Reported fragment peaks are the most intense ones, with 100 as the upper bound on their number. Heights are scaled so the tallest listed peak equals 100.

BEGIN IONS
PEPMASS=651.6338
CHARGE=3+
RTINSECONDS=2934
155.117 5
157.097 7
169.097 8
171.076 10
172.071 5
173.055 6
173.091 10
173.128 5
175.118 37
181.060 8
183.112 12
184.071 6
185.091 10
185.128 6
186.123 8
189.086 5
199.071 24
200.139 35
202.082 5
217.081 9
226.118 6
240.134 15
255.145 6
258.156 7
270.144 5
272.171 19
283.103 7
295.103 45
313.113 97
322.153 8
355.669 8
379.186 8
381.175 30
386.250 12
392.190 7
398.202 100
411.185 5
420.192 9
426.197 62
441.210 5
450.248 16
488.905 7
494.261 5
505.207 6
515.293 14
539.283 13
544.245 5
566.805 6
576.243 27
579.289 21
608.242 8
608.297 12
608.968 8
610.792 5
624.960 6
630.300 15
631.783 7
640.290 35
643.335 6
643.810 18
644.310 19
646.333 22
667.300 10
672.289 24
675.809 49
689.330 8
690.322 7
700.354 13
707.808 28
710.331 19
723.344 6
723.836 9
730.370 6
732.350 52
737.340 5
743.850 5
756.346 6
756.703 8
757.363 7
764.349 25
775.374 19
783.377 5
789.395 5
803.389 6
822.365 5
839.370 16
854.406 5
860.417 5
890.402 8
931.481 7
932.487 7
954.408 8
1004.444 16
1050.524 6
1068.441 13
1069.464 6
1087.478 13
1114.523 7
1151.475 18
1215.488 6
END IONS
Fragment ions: 171.08 = a2 | 175.12 = y1 | 181.06 = b2-H2O | 199.07 = b2 | 258.16 = y2-CH4SO | 295.10 = b3-H2O | 313.11 = b3 | 322.15 = y2 | 355.67 = y5²⁺ | 386.25 = y3-CH4SO | 398.20 = a4 | 411.19 = y6-H2O²⁺ | 420.19 = y6²⁺ | 426.20 = b4 | 450.25 = y3 | 505.21 = int(KM(ox)ND) | 515.29 = y4-CH4SO | 539.28 = b5 | 576.24 = y9-CH4SO²⁺ | 579.29 = y4 | 608.24 = y9²⁺ | 630.30 = prec-CH4SO³⁺ | 640.29 = y10-CH4SO²⁺ | 646.33 = y5-CH4SO | 672.29 = y10²⁺ | 675.81 = y11-CH4SO²⁺ | 707.81 = y11²⁺ | 710.33 = y5 | 732.35 = y12-CH4SO²⁺ | 764.35 = y12²⁺ | 775.37 = y6-CH4SO | 839.37 = y6 | 890.40 = y7-CH4SO | 954.41 = y7 | 1004.44 = y8-CH4SO | 1050.52 = b10-CH4SO | 1068.44 = y8 | 1114.52 = b10 | 1151.48 = y9-CH4SO | 1215.49 = y9
Proposed sequence: (pyro)-QSNILAKM(ox)NDEMEKM(ox)R
Probability correct: 0.99
PTMs: cyclisation to pyroglutamate on the N-terminus, oxidation on M8 and oxidation on M15 | Elemental formula: C78H133N23O29S3 | Mass error: -0.3 ppm | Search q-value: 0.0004 | Measured neutral mass: 1951.880 Da | Residues the ladder does not order: Q1-S2

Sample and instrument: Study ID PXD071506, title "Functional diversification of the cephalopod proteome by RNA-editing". The study covers Homo sapiens and Doryteuthis pealeii. Enzymatic digestion was performed using trypsin. Setup: Orbitrap Exploris 480, HCD.